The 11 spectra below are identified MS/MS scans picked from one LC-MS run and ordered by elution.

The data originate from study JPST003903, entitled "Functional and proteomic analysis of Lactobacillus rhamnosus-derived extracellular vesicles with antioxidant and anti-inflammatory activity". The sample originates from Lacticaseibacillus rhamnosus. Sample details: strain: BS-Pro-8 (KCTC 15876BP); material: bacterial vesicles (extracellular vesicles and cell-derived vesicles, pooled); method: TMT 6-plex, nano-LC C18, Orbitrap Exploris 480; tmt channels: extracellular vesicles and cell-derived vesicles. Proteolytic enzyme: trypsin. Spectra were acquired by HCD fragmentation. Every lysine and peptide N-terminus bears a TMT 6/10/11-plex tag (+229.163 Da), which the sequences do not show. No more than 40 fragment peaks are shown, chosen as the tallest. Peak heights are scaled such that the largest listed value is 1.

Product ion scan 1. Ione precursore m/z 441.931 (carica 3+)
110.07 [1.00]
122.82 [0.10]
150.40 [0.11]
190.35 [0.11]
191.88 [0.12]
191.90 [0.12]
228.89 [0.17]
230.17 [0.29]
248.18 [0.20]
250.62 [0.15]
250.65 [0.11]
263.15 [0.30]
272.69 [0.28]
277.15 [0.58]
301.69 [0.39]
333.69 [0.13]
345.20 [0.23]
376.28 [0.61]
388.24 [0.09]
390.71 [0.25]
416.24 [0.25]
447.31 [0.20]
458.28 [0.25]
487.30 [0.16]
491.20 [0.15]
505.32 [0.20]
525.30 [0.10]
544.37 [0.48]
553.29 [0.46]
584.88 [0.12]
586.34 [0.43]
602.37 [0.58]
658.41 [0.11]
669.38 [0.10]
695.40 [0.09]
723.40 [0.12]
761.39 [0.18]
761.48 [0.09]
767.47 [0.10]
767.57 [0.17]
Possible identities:
1. DAHLNPAK, probability 99%
Calculated monoisotopic mass: 1322.7712 Da | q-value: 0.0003
Marked peaks: 376.28: y1 +K; 447.31: y2 +A; 544.37: y3 +P; 272.69: y3++; 658.41: y4 +N; 345.20: b1 +D; 416.24: b2 +A; 553.29: b3 +H; 277.15: b3++; 333.69: b4++ +L; 390.71: b5++ +N; 388.24: a2; 525.30: a3; 110.07: imm H; 230.17: cleaved tag

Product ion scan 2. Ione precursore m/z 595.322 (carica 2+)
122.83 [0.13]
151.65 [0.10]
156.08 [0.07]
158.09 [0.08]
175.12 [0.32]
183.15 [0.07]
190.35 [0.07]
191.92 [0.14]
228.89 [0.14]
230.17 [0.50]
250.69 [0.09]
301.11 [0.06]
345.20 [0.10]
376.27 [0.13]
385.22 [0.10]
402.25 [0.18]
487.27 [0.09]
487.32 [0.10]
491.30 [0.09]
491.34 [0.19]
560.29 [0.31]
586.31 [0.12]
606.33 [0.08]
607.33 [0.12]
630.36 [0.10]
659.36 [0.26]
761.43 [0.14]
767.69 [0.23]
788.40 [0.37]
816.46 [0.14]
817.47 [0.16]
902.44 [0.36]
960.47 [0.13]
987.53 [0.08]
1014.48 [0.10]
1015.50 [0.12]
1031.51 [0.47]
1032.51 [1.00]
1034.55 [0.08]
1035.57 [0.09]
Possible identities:
1. GGSEVENLR, probability 99%
Calculated monoisotopic mass: 1188.6302 Da | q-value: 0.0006 | Protein's organism: Lacticaseibacillus rhamnosus
Marked peaks: 175.12: y1 +R; 402.25: y3 +NL; 630.36: y5 +VE; 560.29: b4; 659.36: b5 +V; 788.40: b6 +E; 902.44: b7 +N; 158.09: y1-NH3; 385.22: y3-NH3; 230.17: cleaved tag

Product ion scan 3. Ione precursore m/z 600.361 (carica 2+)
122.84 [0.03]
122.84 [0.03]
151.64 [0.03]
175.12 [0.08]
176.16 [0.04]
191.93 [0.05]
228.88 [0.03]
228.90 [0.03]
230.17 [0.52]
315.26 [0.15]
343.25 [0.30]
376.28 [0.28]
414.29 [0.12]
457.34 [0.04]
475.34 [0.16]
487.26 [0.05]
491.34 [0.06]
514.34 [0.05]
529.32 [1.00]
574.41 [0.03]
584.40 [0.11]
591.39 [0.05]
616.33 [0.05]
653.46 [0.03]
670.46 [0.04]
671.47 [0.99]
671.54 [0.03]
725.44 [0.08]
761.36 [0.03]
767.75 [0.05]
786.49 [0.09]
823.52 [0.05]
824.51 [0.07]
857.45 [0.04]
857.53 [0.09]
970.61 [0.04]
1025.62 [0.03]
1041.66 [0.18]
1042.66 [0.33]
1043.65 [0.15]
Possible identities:
1. ILQPAAMAR, probability 90%
Calculated monoisotopic mass: 1198.7059 Da | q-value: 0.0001 | Protein's organism: Lacticaseibacillus rhamnosus
Marked peaks: 175.12: y1 +R; 616.33: y6; 343.25: b1 +I; 584.40: b3 +LQ; 823.52: b6 +PAA; 315.26: a1; 230.17: cleaved tag

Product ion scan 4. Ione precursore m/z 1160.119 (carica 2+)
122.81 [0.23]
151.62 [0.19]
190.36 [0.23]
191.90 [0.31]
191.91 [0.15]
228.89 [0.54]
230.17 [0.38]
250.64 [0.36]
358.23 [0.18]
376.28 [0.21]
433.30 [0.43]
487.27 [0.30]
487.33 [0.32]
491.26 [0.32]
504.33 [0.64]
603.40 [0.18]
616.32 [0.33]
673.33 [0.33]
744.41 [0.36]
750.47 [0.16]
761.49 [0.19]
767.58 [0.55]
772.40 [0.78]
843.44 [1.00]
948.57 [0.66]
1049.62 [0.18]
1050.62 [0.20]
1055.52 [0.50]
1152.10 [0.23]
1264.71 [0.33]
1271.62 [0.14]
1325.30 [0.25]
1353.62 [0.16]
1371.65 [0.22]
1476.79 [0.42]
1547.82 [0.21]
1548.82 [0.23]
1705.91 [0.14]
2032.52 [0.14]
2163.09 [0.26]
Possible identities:
1. QEEGVAPDSQTPTFVAGK, probability 99%
Calculated monoisotopic mass: 2318.2160 Da | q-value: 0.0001 | Protein's organism: Lacticaseibacillus rhamnosus
Marked peaks: 376.28: y1 +K; 433.30: y2 +G; 504.33: y3 +A; 603.40: y4 +V; 750.47: y5 +F; 948.57: y7 +PT; 1049.62: y8 +T; 1264.71: y10 +SQ; 1476.79: y12 +PD; 1547.82: y13 +A; 358.23: b1 +Q; 487.27: b2 +E; 616.32: b3 +E; 673.33: b4 +G; 772.40: b5 +V; 843.44: b6 +A; 1055.52: b8 +PD; 1371.65: b11 +SQT; 744.41: a5; 230.17: cleaved tag; 1050.62: y8 13C; 1548.82: y13 13C

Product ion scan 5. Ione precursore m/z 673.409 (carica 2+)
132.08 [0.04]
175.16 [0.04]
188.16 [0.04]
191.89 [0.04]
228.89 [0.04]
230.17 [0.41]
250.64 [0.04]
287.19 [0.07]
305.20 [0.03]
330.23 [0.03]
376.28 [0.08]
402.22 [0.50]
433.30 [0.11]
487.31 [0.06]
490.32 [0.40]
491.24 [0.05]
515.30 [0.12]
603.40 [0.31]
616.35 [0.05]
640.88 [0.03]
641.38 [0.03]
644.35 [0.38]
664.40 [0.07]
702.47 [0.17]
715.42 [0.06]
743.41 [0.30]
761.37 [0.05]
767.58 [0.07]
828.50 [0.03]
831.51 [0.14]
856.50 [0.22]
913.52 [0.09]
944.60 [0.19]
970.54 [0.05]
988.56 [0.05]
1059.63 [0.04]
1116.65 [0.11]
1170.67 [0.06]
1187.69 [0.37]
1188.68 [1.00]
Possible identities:
1. GDIEVLGGK, probability 99%
Calculated monoisotopic mass: 1344.8019 Da | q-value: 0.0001
Marked peaks: 376.28: y1 +K; 433.30: y2 +G; 490.32: y3 +G; 603.40: y4 +L; 702.47: y5 +V; 831.51: y6 +E; 944.60: y7 +I; 1059.63: y8 +D; 287.19: b1 +G; 402.22: b2 +D; 515.30: b3 +I; 644.35: b4 +E; 743.41: b5 +V; 856.50: b6 +L; 913.52: b7 +G; 970.54: b8 +G; 487.31: a3; 616.35: a4; 715.42: a5; 828.50: a6; 664.40: p-H2O++; 230.17: cleaved tag

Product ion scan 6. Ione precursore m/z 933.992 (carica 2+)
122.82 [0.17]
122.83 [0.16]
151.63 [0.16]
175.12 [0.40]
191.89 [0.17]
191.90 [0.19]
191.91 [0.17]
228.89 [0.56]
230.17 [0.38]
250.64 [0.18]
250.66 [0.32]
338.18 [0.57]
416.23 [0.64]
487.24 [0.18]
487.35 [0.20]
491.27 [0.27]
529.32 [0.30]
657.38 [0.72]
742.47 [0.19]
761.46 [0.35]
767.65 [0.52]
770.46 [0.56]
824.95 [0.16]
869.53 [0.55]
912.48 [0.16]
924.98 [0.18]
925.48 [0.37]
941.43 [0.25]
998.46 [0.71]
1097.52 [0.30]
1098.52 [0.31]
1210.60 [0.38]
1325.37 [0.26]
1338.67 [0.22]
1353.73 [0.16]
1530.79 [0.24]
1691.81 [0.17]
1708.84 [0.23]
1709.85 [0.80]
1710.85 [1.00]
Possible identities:
1. GELQLVGATTSNEYR, probability 99%
Calculated monoisotopic mass: 1865.9686 Da | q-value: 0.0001
Marked peaks: 175.12: y1 +R; 338.18: y2 +Y; 941.43: y8; 998.46: y9 +G; 1097.52: y10 +V; 1210.60: y11 +L; 1338.67: y12 +Q; 416.23: b2 +GE; 529.32: b3 +L; 657.38: b4 +Q; 770.46: b5 +L; 869.53: b6 +V; 742.47: a5; 924.98: p-H2O++; 925.48: p-NH3++; 230.17: cleaved tag; 1098.52: y10 13C

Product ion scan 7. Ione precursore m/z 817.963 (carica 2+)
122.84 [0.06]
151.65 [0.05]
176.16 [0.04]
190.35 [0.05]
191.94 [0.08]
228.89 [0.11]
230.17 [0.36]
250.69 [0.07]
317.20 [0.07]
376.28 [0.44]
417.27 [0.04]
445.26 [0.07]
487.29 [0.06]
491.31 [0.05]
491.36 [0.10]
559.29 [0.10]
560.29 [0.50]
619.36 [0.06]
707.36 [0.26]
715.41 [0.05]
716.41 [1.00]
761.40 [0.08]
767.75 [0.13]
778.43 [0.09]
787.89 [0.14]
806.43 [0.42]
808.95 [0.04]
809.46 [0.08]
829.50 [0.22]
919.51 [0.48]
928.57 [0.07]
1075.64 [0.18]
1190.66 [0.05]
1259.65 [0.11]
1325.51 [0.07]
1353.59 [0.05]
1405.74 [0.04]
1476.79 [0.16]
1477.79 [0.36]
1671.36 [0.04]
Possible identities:
1. SGADFVLPGADK, probability 99%
Calculated monoisotopic mass: 1633.9081 Da | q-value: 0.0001
Marked peaks: 376.28: y1 +K; 491.31: y2 +D; 619.36: y4 +GA; 716.41: y5 +P; 829.50: y6 +L; 928.57: y7 +V; 1075.64: y8 +F; 1190.66: y9 +D; 317.20: b1 +S; 445.26: b3 +GA; 560.29: b4 +D; 707.36: b5 +F; 806.43: b6 +V; 919.51: b7 +L; 1259.65: b11; 417.27: a3; 778.43: a6; 808.95: p-H2O++; 230.17: cleaved tag; 809.46: p-H2O++ 13C

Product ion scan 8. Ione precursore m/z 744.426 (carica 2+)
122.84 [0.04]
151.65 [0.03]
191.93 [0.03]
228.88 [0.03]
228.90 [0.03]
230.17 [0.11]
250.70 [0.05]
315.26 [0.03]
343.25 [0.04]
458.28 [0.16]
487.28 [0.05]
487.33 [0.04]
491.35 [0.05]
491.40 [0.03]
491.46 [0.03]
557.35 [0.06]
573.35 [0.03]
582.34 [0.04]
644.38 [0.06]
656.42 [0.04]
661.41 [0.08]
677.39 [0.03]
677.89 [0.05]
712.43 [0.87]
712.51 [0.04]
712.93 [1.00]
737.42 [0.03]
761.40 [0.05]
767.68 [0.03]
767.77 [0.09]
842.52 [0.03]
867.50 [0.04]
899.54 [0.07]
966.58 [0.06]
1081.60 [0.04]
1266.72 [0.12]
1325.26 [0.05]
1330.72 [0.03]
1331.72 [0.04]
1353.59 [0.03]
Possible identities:
1. LDVVSVGPLM[Oxidation]GR, probability 90%
Calculated monoisotopic mass: 1486.8380 Da | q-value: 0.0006 | Protein's organism: Lacticaseibacillus rhamnosus
Marked peaks: 343.25: b1 +L; 458.28: b2 +D; 557.35: b3 +V; 656.42: b4 +V; 842.52: b6 +SV; 899.54: b7 +G; 582.34: y6-CH4SO; 867.50: y9-CH4SO; 966.58: y10-CH4SO; 1081.60: y11-CH4SO; 315.26: a1; 712.43: p-CH4SO++; 230.17: cleaved tag; 712.93: p-CH4SO++ 13C

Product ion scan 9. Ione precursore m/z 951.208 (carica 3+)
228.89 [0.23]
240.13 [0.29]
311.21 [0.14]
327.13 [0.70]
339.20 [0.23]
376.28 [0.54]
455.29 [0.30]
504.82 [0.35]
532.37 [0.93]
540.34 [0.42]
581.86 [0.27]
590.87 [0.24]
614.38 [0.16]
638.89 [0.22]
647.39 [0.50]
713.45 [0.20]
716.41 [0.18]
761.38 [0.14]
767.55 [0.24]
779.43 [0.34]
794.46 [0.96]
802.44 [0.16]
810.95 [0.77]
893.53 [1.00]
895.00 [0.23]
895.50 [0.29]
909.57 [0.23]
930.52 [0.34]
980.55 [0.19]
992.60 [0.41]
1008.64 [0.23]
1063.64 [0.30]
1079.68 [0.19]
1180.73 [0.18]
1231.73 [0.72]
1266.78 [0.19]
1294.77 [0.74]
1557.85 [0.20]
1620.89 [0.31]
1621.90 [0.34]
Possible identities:
1. RVEVPVVATNPGGDPAAVVFDGVK, probability 99%
Calculated monoisotopic mass: 2850.6009 Da | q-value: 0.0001 | Protein's organism: Lacticaseibacillus rhamnosus
Marked peaks: 376.28: y1 +K; 532.37: y3 +GV; 647.39: y4 +D; 794.46: y5 +F; 893.53: y6 +V; 992.60: y7 +V; 1063.64: y8 +A; 1231.73: y10 +PA; 1557.85: y14; 779.43: y14++; 614.38: b3 +RVE; 713.45: b4 +V; 909.57: b6 +PV; 455.29: b6++; 1008.64: b7 +V; 504.82: b7++; 1079.68: b8 +A; 540.34: b8++; 1180.73: b9 +T; 590.87: b9++; 1294.77: b10 +N; 1620.89: b14; 810.95: b14++; 895.00: b16++ +PA; 930.52: b17++ +A; 581.86: b9-H2O++; 638.89: b10-H2O++; 716.41: b12-NH3++; 802.44: b14-NH3++; 1266.78: a10; 240.13: int. PAA; 327.13: int. PGGD; 339.20: int. PAAV; 895.50: b16++ 13C; 1621.90: b14 13C

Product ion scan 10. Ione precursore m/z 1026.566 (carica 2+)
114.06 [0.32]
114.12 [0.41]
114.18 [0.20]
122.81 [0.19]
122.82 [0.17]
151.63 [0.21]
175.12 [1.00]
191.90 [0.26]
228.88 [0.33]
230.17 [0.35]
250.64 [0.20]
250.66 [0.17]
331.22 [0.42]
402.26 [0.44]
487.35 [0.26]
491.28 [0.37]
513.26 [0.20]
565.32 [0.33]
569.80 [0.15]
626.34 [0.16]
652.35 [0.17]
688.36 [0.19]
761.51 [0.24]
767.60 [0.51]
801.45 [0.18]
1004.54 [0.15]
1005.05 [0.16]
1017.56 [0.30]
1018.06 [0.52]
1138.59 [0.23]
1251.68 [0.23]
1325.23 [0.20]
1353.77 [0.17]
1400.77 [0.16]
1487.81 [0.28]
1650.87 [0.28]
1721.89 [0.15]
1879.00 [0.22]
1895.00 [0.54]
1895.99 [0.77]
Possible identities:
1. TAYSSTNALLLGEVLDR, probability 99%
Calculated monoisotopic mass: 2051.1102 Da | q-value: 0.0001
Marked peaks: 175.12: y1 +R; 688.36: y6; 801.45: y7 +L; 1400.77: y13; 1487.81: y14 +S; 1650.87: y15 +Y; 331.22: b1 +T; 402.26: b2 +A; 565.32: b3 +Y; 652.35: b4 +S; 1138.59: b9; 1251.68: b10 +L; 1017.56: p-H2O++; 1018.06: p-NH3++; 230.17: cleaved tag

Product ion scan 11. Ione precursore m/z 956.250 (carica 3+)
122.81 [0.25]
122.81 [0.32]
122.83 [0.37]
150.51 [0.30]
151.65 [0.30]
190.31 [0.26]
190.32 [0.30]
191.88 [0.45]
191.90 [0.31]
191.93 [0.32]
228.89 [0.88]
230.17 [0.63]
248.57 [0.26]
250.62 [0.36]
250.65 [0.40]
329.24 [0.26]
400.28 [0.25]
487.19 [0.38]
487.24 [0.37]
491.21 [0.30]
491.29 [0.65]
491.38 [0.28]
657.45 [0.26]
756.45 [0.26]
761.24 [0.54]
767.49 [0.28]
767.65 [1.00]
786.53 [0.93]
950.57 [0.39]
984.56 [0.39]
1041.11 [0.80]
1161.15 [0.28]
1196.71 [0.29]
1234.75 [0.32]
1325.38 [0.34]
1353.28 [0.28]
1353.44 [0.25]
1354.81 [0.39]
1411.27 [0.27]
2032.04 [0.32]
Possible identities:
1. VALQDVEVLNNELGKPIVTK, probability 90%
Calculated monoisotopic mass: 2865.7148 Da | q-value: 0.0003 | Protein's organism: Lacticaseibacillus rhamnosus
Marked peaks: 786.53: y5; 657.45: y8++ +LGK; 329.24: b1 +V; 400.28: b2 +A; 756.45: b5 +LQD; 984.56: b7 +VE; 1196.71: b9 +VL; 1041.11: b15++; 950.57: p-NH3+++; 230.17: cleaved tag